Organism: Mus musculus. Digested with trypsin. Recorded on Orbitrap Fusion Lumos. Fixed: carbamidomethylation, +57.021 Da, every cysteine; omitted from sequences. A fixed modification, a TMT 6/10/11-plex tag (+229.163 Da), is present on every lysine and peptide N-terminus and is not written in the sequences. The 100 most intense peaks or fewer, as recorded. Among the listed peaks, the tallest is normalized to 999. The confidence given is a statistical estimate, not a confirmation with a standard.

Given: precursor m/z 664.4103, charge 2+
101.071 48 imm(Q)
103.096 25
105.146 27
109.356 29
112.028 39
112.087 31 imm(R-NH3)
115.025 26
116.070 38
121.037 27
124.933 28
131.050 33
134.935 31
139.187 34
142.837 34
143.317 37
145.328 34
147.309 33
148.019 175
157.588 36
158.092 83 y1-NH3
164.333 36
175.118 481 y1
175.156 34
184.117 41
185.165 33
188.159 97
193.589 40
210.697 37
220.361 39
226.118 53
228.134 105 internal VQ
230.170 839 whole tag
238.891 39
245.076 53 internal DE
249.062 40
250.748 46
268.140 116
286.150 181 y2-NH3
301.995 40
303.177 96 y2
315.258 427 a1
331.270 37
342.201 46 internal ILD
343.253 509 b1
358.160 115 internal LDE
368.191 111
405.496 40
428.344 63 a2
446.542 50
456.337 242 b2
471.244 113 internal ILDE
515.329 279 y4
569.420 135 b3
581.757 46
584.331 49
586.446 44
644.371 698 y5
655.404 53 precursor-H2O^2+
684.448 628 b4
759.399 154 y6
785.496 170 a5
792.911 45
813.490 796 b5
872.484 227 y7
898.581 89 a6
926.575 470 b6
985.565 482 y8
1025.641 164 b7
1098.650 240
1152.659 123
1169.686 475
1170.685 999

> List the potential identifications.
IILDELVQR (99%)